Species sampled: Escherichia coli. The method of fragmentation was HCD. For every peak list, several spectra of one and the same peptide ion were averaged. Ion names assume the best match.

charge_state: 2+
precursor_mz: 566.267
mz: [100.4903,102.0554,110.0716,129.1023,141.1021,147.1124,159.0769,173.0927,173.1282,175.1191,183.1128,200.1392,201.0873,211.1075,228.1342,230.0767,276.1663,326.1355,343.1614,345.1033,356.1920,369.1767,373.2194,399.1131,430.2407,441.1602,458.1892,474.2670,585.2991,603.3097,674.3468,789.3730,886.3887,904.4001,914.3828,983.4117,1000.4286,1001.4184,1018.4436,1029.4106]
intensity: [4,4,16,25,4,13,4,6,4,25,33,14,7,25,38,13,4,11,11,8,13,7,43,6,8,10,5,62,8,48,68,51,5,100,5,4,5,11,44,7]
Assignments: 175.12: y_1 +R, 276.17: y_2 +T, 373.22: y_3 +P, 474.27: y_4 +T, 603.31: y_5 +E, 674.35: y_6 +A, 789.37: y_7 +D, 904.40: y_8 +D, 1018.44: y_9 +N, 228.13: b_2 +LN, 343.16: b_3 +D, 458.19: b_4 +D, 356.19: y_3-NH3, 585.30: y_5-H2O, 886.39: y_8-H2O, 1000.43: y_9-H2O, 1001.42: y_9-NH3, 211.11: b_2-NH3, 326.14: b_3-NH3, 441.16: b_4-NH3, 200.14: a_2, 173.09: internal AE-CO, 201.09: internal AE, 230.08: internal ND, 345.10: internal NDD, 102.06: imm E
ID: LNDDAETPTR
How sure: firm, 99%
Elemental formula: C45H74N14O20 | Intensity explained: 82% | Bonds covered: 9 of 9 | Source protein: Glutaredoxin 2 (grxB, P0AC59) | Position in protein: 32-41 | Order not fixed by the main ion series: none